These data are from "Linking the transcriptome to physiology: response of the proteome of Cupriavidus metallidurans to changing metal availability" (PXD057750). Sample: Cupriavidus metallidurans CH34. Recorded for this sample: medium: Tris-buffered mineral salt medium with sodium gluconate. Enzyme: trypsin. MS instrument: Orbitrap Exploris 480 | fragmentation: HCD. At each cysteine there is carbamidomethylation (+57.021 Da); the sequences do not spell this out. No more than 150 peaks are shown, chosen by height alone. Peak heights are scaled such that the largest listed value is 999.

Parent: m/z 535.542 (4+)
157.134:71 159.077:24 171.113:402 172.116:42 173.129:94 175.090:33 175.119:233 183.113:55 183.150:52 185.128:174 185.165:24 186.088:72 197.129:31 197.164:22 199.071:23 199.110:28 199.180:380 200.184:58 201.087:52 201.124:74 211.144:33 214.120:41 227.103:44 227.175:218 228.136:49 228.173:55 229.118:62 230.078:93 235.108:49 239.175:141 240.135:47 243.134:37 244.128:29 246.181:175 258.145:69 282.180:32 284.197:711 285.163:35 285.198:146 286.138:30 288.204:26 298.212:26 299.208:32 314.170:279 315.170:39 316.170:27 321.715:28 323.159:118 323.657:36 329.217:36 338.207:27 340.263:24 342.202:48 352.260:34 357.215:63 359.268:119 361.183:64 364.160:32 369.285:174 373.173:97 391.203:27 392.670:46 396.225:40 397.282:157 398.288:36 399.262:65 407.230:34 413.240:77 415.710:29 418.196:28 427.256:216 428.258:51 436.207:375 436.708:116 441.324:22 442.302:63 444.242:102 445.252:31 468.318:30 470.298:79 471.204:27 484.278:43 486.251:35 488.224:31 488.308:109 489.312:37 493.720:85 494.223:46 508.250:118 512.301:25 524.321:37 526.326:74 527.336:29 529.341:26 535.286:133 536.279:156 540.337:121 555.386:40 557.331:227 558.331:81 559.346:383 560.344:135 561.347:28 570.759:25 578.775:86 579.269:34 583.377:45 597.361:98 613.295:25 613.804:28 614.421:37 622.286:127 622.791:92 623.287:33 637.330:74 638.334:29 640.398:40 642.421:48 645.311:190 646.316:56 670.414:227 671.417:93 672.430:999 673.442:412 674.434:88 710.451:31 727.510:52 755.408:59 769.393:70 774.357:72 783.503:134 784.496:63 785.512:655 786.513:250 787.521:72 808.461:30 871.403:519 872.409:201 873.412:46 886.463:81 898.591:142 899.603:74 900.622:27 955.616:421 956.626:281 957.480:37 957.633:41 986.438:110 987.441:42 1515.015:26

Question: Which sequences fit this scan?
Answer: {"SLKDIILLSGLDPEHFADR": 0.99}

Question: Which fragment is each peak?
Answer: 173.129 is a2 | 175.119 is y1 | 183.113 is b2-H2O | 201.124 is b2 | 240.135 is int LSG-H2O | 258.145 is int LSG | 286.138 is int GLD | 323.159 is y5^2+ | 323.657 is y5^2+ isotope | 329.217 is b3 | 342.202 is int DII | 357.215 is int LKD | 361.183 is y3 | 364.160 is int PEH | 373.173 is int SGLD | 436.207 is y7^2+ | 436.708 is y7^2+ isotope | 444.242 is b4 | 470.298 is int LKDI | 493.720 is y8^2+ | 494.223 is y8^2+ isotope | 508.250 is y4 | 512.301 is b10-NH3^2+ | 557.331 is b5 | 558.331 is b5 isotope | 578.775 is y10^2+ | 622.286 is y11^2+ | 622.791 is y11^2+ isotope | 623.287 is y11^2+ 2nd isotope | 642.421 is a6 | 645.311 is y5 | 646.316 is y5 isotope | 670.414 is b6 | 671.417 is b6 isotope | 774.357 is y6 | 783.503 is b7 | 871.403 is y7 | 872.409 is y7 isotope | 873.412 is y7 2nd isotope | 986.438 is y8 | 987.441 is y8 isotope
Probably co-isolated: LGLILAEIVK (2+), giving 171.113 is b2 | 246.181 is y2 | 284.197 is b3 | 359.268 is y3 | 397.282 is b4 | 488.308 is y4 | 559.346 is y5 | 672.430 is y6 | 785.512 is y7 | 955.616 is y9